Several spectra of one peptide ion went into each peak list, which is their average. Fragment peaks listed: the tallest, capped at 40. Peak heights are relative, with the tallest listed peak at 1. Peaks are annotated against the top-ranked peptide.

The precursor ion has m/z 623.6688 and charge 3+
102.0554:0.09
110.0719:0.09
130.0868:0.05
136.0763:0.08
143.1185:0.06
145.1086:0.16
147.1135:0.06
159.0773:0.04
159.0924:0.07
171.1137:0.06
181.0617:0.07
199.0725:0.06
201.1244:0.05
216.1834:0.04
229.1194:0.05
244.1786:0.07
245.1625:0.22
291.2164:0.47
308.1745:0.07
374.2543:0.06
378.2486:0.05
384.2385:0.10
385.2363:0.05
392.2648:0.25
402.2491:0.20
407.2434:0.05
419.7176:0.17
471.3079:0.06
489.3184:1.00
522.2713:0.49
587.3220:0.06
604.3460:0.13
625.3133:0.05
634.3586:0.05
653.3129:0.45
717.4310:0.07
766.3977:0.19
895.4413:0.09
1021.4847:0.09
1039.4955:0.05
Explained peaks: y1 +K(itraq4) at 291.2164 | y2 +T at 392.2648 | y3 +P at 489.3184 | y3^2+ at 245.1625 | y4 +D at 604.3460 | y5 +I at 717.4310 | b1 +(itraq4)-Y at 308.1745 | b2 +V at 407.2434 | b3 +D at 522.2713 | b4 +M at 653.3129 | b5 +I at 766.3977 | b6 +E at 895.4413 | b8 +SG at 1039.4955 | y2-18 at 374.2543 | y3-18 at 471.3079 | y4-17 at 587.3220 | b8-18 at 1021.4847 | a4 at 625.3133 | internal GI-28 at 143.1185 | internal GI at 171.1137 | internal ID-28 at 201.1244 | internal ID at 229.1194 | E immonium at 102.0554 | Y immonium at 136.0763 | intact tag at 145.1086
Assignment: (itraq4)-YVDMIESGIIDPTK(itraq4), probability 99%
Mods: an iTRAQ 4-plex tag on the N-terminus and an iTRAQ 4-plex tag on K14; Share of listed intensity explained: 79%; Backbone bonds with an ion: 12 of 13

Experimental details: Sample: Plasmodium falciparum. Fragment ions were generated by HCD.